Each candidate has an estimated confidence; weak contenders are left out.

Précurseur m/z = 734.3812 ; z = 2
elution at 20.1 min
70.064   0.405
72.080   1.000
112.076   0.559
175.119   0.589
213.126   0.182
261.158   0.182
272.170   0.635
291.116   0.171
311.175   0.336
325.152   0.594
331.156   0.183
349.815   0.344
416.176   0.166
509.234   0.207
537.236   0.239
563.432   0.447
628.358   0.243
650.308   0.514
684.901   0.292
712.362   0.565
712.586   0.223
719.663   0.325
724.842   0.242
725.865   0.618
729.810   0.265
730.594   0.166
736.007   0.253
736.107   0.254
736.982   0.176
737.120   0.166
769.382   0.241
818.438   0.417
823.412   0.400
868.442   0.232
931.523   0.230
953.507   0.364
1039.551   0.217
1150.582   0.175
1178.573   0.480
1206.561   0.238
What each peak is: none made
Best match: unassigned

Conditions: The digestion used trypsin. The method of fragmentation was CID.